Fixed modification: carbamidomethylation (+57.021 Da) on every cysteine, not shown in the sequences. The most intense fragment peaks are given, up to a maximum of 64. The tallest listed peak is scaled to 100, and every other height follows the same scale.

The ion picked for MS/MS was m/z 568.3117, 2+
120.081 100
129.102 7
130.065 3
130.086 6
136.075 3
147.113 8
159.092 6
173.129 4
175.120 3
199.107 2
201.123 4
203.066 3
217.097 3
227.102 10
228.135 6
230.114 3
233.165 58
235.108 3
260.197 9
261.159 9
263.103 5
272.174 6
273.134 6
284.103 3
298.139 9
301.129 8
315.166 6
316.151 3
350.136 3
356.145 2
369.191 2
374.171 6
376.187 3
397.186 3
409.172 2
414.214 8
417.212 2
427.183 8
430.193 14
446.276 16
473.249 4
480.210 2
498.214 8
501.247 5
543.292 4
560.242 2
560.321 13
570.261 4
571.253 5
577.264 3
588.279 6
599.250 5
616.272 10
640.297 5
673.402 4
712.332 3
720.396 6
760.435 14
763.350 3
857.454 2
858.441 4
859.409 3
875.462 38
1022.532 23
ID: IFDSLNWLK
Probability correct: 0.99
Chemical formula: C55H82N12O14; Calculated monoisotopic mass: 1134.6073 Da; Explained intensity: 76%; Backbone bonds with an ion: 8 of 8; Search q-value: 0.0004; Residues the ladder does not order: none
Assigned peaks: y1 147.113; y2 260.197; y3 446.276; y4 560.321; y5 673.402; y6 760.435; y7 875.462; y8 1022.532; b2 261.159; b3 376.187; y1-H2O 129.102; y1-NH3 130.086; y4-NH3 543.292; y7-H2O 857.454; y7-NH3 858.441; a2 233.165; int(SL-CO) 173.129; int(SL) 201.123; int(DS) 203.066; int(LN) 228.135; int(FD-CO) 235.108; int(FD) 263.103; int(NW-CO) 273.134; int(DSL-H2O) 298.139; int(NW) 301.129; int(SLN) 315.166; int(DSL) 316.151; int(FDS) 350.136; int(LNW) 414.214; int(DSLN) 430.193; int(SLNW) 501.247; imm(F) 120.081; imm(W) 159.092

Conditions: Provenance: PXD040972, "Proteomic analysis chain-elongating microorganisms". A chain-elongating enrichment culture dominated by Clostridium kluyveri was grown in batch bioreactors with ethanol as the only substrate (or with added acetate or butyrate) to test whether the catabolic stoichiometry shifts, for example to direct ethanol-to-hexanoate conversion. Whole-cell shotgun proteomics compared biomass from the inoculum with samples taken at the start of later metabolic phases of the ethanol-only batch, each injected in technical replicate. Sample details: organism: Clostridium kluyveri-dominated enrichment culture; material: cell pellet; medium: mineral medium. Enzymatic digestion was performed using trypsin. The fragmentation method was HCD, and the measurements were made on Q Exactive.